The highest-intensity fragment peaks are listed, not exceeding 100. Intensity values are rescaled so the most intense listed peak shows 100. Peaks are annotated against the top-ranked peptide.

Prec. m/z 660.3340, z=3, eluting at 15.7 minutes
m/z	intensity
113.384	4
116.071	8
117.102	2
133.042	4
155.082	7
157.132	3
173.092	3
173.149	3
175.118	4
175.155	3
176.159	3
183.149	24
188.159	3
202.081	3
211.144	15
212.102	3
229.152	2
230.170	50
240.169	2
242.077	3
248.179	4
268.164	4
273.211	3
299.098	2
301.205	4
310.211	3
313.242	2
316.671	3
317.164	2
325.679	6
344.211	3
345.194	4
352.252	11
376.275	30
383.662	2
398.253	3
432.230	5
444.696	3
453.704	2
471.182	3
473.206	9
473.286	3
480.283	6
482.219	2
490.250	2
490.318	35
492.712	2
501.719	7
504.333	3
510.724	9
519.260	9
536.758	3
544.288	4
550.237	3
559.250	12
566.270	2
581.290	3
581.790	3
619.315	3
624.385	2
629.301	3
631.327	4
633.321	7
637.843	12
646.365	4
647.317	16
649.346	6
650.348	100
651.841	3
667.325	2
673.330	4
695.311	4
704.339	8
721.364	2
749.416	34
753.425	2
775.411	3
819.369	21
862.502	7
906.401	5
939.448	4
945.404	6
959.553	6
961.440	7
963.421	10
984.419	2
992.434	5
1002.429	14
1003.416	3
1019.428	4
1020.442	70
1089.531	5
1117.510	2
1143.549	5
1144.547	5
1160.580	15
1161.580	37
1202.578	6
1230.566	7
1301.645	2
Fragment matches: 376.28 [y1], 490.32 [y2], 650.35 [y3], 325.68 [y3^2], 749.42 [y4], 862.50 [y5], 959.55 [y6], 480.28 [y6^2], 345.19 [b1], 432.23 [b2], 519.26 [b3], 647.32 [b4], 704.34 [b5], 819.37 [b6], 906.40 [b7], 963.42 [b8], 1020.44 [b9], 1230.57 [b11], 473.29 [y2-NH3], 633.32 [y3-NH3], 317.16 [y3-NH3^2], 629.30 [b4-H2O], 945.40 [b8-H2O], 1002.43 [b9-H2O], 1003.42 [b9-NH3], 1202.58 [a11], 155.08 [GP internal], 183.15 [PL-CO internal], 202.08 [SGG internal], 211.14 [PL internal], 212.10 [GGP internal], 268.16 [GPL internal], 310.21 [PLV internal], 133.04 [imm(C(cam))], 230.17 [cleaved tag]
Candidate: (+229.16)-DSSQGDSGGPLVC(+57.02)NK(+229.16)
Confidence in the match: very strong
Molecular formula: C75[13C]8H137N21[15N]2O30S; Calculated mass: 1977.9831 Da; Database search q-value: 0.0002; Protein's organism: Gallus gallus; Order not fixed by the main ion series: none

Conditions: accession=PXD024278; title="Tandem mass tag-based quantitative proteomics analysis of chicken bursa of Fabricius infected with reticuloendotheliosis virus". The biological material was derived from Gallus gallus. Sample details: strain: specific-pathogen-free chicken; material: bursa of Fabricius; fraction: 5. Digestion was done with trypsin. The instrument in this experiment was Q Exactive Plus; ions were fragmented by HCD.